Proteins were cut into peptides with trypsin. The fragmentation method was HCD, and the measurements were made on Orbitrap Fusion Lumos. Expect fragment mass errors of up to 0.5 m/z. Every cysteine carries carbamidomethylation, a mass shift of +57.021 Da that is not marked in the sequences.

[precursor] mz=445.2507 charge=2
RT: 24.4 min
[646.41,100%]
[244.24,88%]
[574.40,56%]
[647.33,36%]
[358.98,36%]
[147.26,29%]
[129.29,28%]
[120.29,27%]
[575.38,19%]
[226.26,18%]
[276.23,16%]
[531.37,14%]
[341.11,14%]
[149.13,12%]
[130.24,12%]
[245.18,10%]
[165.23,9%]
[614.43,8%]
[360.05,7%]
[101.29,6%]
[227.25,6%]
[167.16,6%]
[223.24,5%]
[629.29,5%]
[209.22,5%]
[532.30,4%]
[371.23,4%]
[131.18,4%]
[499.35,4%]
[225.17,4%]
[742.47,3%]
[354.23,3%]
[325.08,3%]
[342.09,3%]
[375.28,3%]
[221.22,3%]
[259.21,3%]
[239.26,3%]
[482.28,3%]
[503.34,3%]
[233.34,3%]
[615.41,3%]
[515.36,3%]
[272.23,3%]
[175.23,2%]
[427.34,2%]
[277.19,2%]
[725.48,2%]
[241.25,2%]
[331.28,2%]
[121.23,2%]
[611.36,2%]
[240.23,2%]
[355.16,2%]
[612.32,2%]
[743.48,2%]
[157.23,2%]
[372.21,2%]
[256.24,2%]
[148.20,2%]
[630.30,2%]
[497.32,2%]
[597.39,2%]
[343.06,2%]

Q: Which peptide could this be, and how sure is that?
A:
1) FQVRDPK (99%)

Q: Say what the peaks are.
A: 646.41 b5, 244.24 y2, 647.33 b5 isotope, 147.26 y1, 226.26 y2-H2O, 276.23 b2, 531.37 b4, 614.43 y5, 629.29 b5-NH3, 532.30 b4 isotope, 742.47 y6, 375.28 b3, 259.21 b2-NH3, 503.34 a4, 615.41 y5 isotope, 515.36 y4, 743.48 b6, 630.30 b5-NH3 isotope, 497.32 y4-H2O